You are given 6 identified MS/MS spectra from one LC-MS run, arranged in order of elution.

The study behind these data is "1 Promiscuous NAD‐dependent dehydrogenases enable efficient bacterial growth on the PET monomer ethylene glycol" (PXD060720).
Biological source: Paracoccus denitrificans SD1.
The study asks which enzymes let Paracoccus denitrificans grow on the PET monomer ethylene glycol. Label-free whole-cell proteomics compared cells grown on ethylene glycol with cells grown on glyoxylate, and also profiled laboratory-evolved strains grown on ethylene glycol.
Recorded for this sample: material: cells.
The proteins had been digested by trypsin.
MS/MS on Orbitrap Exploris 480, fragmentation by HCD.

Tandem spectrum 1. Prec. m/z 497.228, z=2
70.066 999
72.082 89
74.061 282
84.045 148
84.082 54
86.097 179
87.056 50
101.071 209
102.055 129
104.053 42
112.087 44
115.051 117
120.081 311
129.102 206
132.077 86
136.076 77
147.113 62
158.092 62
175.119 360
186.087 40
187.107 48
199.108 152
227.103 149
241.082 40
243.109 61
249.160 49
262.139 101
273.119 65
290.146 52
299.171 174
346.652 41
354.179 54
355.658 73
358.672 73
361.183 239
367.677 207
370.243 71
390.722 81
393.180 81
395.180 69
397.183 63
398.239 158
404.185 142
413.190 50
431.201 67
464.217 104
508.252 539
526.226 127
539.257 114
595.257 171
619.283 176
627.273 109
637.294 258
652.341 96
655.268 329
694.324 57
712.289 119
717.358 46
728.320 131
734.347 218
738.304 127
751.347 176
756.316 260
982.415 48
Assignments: 72.082 -> immonium V; 84.045 -> immonium Q-NH3; 84.082 -> immonium K-NH3; 87.056 -> a2+; 101.071 -> immonium Q; 104.053 -> immonium M; 115.051 -> b2+; 129.102 -> y1-H2O+; 147.113 -> y1+; 243.109 -> b3+; 262.139 -> y2+; 393.180 -> y3+; 431.201 -> y8-H2O++; 464.217 -> y4+; 595.257 -> y5+; 694.324 -> y6+; 751.347 -> y7+
Best candidate: GGQGVMAMDK (good, 90%)
PTMs: none | Cleavages seen: 8 of 9 | Taxon: Paracoccus denitrificans | Observed mass: 992.441 Da

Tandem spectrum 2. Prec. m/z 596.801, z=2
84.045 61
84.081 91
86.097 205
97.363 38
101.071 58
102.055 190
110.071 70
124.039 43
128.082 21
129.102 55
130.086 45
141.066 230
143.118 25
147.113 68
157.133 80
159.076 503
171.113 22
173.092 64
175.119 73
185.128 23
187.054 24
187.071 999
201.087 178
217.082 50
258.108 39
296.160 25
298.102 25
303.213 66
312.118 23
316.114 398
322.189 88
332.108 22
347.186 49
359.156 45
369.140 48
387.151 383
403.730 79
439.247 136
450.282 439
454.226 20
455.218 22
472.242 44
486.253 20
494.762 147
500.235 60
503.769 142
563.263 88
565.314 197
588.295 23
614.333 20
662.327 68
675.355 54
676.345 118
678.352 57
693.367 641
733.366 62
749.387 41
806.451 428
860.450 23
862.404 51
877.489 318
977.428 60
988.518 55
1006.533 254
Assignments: 84.045 -> immonium E-H2O; 84.081 -> immonium K-NH3; 86.097 -> immonium L/I; 101.071 -> immonium Q; 102.055 -> immonium E; 129.102 -> y1-H2O+; 130.086 -> y1-NH3+; 147.113 -> y1+; 157.133 -> AI-CO internal; 159.076 -> a2+; 173.092 -> EA-CO internal; 185.128 -> AI internal; 187.071 -> b2+; 201.087 -> EA internal; 298.102 -> b3-H2O+; 303.213 -> y2+; 316.114 -> b3+; 347.186 -> y5++; 359.156 -> a4+; 369.140 -> b4-H2O+; 387.151 -> b4+; 403.730 -> y6++; 439.247 -> y7++; 450.282 -> y3+; 472.242 -> a5+; 494.762 -> y8-H2O++; 500.235 -> b5+; 503.769 -> y8++; 565.314 -> y4+; 675.355 -> y5-H2O+; 676.345 -> y5-NH3+; 693.367 -> y5+; 806.451 -> y6+; 877.489 -> y7+; 988.518 -> y8-H2O+; 1006.533 -> y8+
Best candidate: GEEAIQDFRK (firm, 99%)
PTMs: none | Cleavages seen: 8 of 9 | Taxon: Paracoccus denitrificans | Observed mass: 1191.587 Da
Looks chimeric with: TDDEAVAEMGR (2+, m/z 597.26): 175.119 -> y1+; 217.082 -> b2+; 332.108 -> b3+; 563.263 -> y5+; 662.327 -> y6+; 733.366 -> y7+; 862.404 -> y8+

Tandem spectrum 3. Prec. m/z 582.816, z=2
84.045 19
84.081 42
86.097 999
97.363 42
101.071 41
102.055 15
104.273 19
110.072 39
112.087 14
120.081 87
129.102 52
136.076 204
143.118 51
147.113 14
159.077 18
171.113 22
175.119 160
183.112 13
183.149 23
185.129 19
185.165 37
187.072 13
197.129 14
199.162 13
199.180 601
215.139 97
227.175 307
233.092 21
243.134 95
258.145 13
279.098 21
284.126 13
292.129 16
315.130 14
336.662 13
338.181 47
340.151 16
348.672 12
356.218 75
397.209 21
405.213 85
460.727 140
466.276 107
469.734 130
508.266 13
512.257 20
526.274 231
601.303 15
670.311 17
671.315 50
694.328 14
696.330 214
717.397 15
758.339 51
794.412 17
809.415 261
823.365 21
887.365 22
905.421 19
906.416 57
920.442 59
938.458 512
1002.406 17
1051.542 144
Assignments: 84.045 -> immonium E-H2O; 84.081 -> immonium K-NH3; 86.097 -> immonium L/I; 102.055 -> immonium E; 112.087 -> immonium R-NH3; 136.076 -> immonium Y; 175.119 -> y1+; 199.180 -> a2+; 215.139 -> LE-CO internal; 227.175 -> b2+; 243.134 -> LE internal; 338.181 -> y2+; 348.672 -> y5++; 356.218 -> b3+; 405.213 -> y6++; 460.727 -> y7-H2O++; 466.276 -> y3+; 469.734 -> y7++; 526.274 -> y8++; 696.330 -> y5+; 809.415 -> y6+; 920.442 -> y7-H2O+; 938.458 -> y7+; 1051.542 -> y8+
Best candidate: ILELDDKYR (firm, 99%)
PTMs: none | Cleavages seen: 7 of 8 | Taxon: Paracoccus denitrificans | Observed mass: 1163.617 Da

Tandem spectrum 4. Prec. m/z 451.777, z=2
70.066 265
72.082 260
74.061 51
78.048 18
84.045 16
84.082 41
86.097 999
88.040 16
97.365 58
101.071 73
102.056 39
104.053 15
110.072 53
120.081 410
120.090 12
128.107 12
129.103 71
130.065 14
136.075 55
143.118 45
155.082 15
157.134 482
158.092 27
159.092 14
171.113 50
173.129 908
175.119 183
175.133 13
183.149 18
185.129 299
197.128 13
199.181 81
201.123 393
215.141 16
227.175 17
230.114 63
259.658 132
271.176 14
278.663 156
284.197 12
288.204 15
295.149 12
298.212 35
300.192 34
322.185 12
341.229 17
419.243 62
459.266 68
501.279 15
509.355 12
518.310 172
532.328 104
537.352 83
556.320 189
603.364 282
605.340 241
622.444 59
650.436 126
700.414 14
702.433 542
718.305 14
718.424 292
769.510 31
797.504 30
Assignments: 72.082 -> immonium V; 74.061 -> a1+; 86.097 -> immonium L/I; 104.053 -> immonium M; 143.118 -> VA-CO internal; 157.134 -> AL-CO internal; 158.092 -> y1-NH3+; 171.113 -> VA internal; 173.129 -> a2+; 175.119 -> y1+; 185.129 -> AL internal; 201.123 -> b2+; 271.176 -> y2-NH3+; 284.197 -> VAL internal; 288.204 -> y2+; 300.192 -> b3+; 419.243 -> y3+; 532.328 -> y4+; 603.364 -> y5+; 702.433 -> y6+
Best candidate: TVVALMLR (good, 95%)
PTMs: none | Cleavages seen: 6 of 7 | Observed mass: 901.539 Da

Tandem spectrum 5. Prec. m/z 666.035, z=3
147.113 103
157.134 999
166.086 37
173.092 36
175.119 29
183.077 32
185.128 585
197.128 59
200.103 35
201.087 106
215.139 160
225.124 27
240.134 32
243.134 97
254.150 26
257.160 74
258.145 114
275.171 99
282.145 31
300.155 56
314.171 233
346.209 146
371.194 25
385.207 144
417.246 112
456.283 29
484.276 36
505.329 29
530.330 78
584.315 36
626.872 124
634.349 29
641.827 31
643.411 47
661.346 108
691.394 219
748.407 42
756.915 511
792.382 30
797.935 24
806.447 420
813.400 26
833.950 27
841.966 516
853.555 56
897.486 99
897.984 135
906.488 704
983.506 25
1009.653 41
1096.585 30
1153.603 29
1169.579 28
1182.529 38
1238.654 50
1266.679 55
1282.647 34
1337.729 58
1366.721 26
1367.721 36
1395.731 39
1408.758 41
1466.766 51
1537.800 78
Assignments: 147.113 -> y1+; 157.134 -> a2+; 173.092 -> EA-CO internal; 183.077 -> EA-H2O internal; 185.128 -> b2+; 200.103 -> AQ internal; 201.087 -> EA internal; 215.139 -> LE-CO internal; 225.124 -> LE-H2O internal; 243.134 -> LE internal; 257.160 -> y2-H2O+; 258.145 -> y2-NH3+; 275.171 -> y2+; 282.145 -> EAV-H2O internal; 300.155 -> EAV internal; 314.171 -> b3+; 346.209 -> y3+; 385.207 -> b4+; 417.246 -> y4+; 456.283 -> a5+; 484.276 -> b5+; 505.329 -> y9++; 530.330 -> y5+; 626.872 -> y11++; 643.411 -> y6+; 691.394 -> y12++; 748.407 -> y13-NH3++; 756.915 -> y13++; 797.935 -> y14-NH3++; 806.447 -> y14++; 841.966 -> y15++; 853.555 -> y8+; 897.486 -> y16-H2O++; 897.984 -> y16-H2O++ 13C; 906.488 -> y16++; 1009.653 -> y9+; 1466.766 -> b13+
Best candidate: ALEAVMEQDRPILLAAQK (firm, 99%)
PTMs: none | Cleavages seen: 14 of 17 | Taxon: Paracoccus denitrificans | Observed mass: 1995.083 Da

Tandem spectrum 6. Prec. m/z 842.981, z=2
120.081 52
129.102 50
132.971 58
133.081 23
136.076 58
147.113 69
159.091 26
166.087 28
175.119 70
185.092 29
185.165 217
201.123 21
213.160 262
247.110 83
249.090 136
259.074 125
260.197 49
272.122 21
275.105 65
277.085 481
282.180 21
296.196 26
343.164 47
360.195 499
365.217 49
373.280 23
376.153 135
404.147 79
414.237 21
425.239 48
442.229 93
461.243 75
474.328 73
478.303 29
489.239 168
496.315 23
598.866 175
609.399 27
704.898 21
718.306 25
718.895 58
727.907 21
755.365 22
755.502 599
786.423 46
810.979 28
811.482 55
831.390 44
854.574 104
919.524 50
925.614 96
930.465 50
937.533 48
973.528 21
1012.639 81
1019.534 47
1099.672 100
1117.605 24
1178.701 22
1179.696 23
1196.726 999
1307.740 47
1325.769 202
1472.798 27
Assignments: 129.102 -> y1-H2O+; 147.113 -> y1+; 185.092 -> PS internal; 185.165 -> a2+; 213.160 -> b2+; 247.110 -> VM[Oxidation] internal; 249.090 -> M[Oxidation]E-CO internal; 259.074 -> M[Oxidation]E-H2O internal; 260.197 -> y2+; 272.122 -> PSS internal; 277.085 -> M[Oxidation]E internal; 282.180 -> PLA internal; 296.196 -> b3-CH4SO+; 343.164 -> PSSA internal; 360.195 -> b3+; 373.280 -> y3+; 376.153 -> VM[Oxidation]E internal; 425.239 -> b4-CH4SO+; 442.229 -> PSSAV internal; 461.243 -> a4+; 474.328 -> y4+; 489.239 -> b4+; 496.315 -> PLATI internal; 598.866 -> y12++; 609.399 -> PLATIL internal; 727.907 -> y14-H2O++; 755.502 -> y7+; 810.979 -> parent-CH4SO++; 831.390 -> b8+; 854.574 -> y8+; 925.614 -> y9+; 930.465 -> b9+; 1012.639 -> y10+; 1099.672 -> y11+; 1179.696 -> y12-NH3+; 1196.726 -> y12+; 1325.769 -> y13+; 1472.798 -> y14+
Best candidate: IVM[Oxidation]EPSSAVPLATILK (firm, 99%)
PTMs: oxidation on M3 | Cleavages seen: 12 of 15 | Taxon: Paracoccus denitrificans | Observed mass: 1683.947 Da